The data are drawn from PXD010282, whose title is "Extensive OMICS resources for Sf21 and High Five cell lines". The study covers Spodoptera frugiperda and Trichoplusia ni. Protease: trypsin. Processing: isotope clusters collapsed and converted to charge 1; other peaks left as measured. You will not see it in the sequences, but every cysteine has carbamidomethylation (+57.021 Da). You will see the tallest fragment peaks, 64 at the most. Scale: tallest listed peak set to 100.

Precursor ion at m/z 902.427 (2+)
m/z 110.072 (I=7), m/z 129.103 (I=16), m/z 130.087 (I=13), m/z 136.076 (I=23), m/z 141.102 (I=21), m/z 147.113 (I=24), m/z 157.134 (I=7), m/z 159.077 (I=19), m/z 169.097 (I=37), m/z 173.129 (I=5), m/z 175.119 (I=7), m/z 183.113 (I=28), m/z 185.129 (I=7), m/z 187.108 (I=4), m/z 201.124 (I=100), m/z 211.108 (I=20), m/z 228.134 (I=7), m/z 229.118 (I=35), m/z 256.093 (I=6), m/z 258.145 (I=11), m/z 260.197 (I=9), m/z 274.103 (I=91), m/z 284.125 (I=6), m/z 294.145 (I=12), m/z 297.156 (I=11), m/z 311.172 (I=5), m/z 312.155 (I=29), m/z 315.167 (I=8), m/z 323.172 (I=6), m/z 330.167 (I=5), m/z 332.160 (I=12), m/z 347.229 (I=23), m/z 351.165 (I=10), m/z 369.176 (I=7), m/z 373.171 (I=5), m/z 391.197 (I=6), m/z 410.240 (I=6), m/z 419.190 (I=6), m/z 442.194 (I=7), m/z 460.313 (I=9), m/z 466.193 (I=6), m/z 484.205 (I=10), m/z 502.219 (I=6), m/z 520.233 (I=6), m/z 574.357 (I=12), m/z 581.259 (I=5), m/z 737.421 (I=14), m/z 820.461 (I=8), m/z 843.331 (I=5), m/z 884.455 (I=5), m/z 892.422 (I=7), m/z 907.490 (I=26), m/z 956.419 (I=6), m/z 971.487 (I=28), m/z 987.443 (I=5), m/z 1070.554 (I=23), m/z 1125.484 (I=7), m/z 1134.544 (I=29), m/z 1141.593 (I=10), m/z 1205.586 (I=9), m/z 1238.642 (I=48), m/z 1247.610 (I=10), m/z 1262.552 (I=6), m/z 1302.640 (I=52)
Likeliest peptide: EVTGDPAYSM(ox)YNLSLK
Estimated confidence: confident
Modified residues: oxidation on M10; Explained intensity: 83%; Cleavages seen: 13 of 15; Residues the ladder does not order: E1-V2, G4-D5
Peaks accounted for: 129.103 y(1)-18, 130.087 y(1)-17, 136.076 immonium Y, 141.102 internal-PA-28, 147.113 y(1), 159.077 internal-TG, 169.097 internal-PA, 201.124 a(2), 211.108 b(2)-18, 228.134 internal-NL, 229.118 b(2), 256.093 internal-TGD-18, 258.145 internal-VTG, 260.197 y(2), 274.103 internal-TGD, 284.125 internal-DPA, 297.156 internal-NLS-18, 312.155 b(3)-18, 315.167 internal-NLS, 330.167 b(3), 332.160 internal-PAY, 347.229 y(3), 369.176 b(4)-18, 373.171 internal-VTGD, 391.197 internal-YNL, 419.190 internal-PAYS, 460.313 y(4), 484.205 b(5)-18, 502.219 b(5), 574.357 y(5), 581.259 b(6)-18, 737.421 y(6), 820.461 y(7)-64, 884.455 y(7), 907.490 y(8)-64, 971.487 y(8), 1070.554 y(9)-64, 1134.544 y(9), 1141.593 y(10)-64, 1205.586 y(10), 1238.642 y(11)-64, 1302.640 y(11)